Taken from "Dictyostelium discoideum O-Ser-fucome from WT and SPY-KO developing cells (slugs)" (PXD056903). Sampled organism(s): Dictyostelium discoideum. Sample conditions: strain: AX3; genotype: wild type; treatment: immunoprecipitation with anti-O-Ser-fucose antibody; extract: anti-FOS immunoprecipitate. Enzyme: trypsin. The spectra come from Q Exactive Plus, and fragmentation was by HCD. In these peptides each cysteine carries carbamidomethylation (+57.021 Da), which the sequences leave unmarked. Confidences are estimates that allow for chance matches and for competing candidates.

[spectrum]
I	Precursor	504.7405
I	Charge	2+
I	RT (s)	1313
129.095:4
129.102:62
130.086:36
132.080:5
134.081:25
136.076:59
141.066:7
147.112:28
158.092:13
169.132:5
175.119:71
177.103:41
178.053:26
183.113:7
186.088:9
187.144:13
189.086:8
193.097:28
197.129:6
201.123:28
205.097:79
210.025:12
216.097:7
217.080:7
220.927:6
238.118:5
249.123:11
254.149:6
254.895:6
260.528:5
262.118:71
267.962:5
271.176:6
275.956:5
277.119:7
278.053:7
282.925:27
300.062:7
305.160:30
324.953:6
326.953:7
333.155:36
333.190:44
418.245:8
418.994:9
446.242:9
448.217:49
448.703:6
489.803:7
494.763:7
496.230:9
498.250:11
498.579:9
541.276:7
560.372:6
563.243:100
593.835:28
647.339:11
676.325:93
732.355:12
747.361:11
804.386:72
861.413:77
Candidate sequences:
#1 FGGAIDDSAR	0.99
Formula: C42H65N13O16
Calculated mass: 1007.4672 Da
Precursor mass error: -0.8 ppm
Explained intensity: 58%
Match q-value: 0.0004
Protein match: Probable ATP-citrate synthase (acly, Q54YA0)
Location: 462-471
Protein's organism: Dictyostelium discoideum
Precursor neutral mass: 1007.466 Da
Fragment matches: 175.119 is y1+, 333.190 is y3+, 448.217 is y4+, 563.243 is y5+, 676.325 is y6+, 747.361 is y7+, 804.386 is y8+, 861.413 is y9+, 205.097 is b2+, 262.118 is b3+, 333.155 is b4+, 446.242 is b5+, 158.092 is y1-NH3+, 177.103 is a2+, 305.160 is a4+, 418.245 is a5+, 496.230 is p-NH3++, 186.088 is int(GGA)